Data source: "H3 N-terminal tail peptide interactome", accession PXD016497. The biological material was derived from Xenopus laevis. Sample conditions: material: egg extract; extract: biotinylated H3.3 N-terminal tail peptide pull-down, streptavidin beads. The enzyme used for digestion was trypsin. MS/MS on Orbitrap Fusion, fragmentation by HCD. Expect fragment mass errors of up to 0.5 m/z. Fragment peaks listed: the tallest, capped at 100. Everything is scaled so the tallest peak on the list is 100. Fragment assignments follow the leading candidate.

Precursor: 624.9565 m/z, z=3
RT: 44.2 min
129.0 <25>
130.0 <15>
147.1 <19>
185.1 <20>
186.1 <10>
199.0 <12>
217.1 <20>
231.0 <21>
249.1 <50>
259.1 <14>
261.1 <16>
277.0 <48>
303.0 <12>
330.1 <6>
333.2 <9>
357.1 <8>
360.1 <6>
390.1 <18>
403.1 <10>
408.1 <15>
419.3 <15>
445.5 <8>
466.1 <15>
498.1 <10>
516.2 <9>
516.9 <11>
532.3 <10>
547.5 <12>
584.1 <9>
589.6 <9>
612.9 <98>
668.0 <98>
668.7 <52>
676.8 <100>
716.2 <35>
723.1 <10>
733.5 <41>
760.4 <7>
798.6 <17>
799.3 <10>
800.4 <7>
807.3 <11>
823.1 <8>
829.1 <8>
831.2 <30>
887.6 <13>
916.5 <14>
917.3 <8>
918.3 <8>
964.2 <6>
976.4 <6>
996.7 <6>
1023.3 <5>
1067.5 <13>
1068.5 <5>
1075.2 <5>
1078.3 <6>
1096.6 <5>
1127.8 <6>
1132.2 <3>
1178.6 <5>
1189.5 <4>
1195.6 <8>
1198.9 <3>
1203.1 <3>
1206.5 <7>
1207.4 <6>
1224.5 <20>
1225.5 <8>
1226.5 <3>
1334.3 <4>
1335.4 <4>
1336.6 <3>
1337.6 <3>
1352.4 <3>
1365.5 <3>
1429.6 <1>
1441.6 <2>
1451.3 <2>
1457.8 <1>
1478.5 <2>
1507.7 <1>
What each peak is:
676.8	y14^2
612.9	y13^2
668.0	y14-18^2
249.1	a2
277.0	b2
733.5	y15^2
129.0	y1-18
1224.5	y13
147.1	y1
390.1	b3-18 or y12^3
261.1	y3
408.1	b3
419.3	y5
259.1	b2-18
807.3	b15^2
799.3	y16^2
498.1	y10^2
584.1	y12^2
516.2	y6-18
1225.5	y13 isotope
1206.5	y13-18
1207.4	y13-18 isotope
1352.4	y14
Best hit: EFMIQGGDFTRGDGTGGK
Probability correct: 0.99
Precursor error: +0.2 ppm; Bond coverage: 9 of 17; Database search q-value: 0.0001; Observed mass: 1871.848 Da; Stretches of unproven order: E1-F2, G7-D8, F9-D13, G14-T15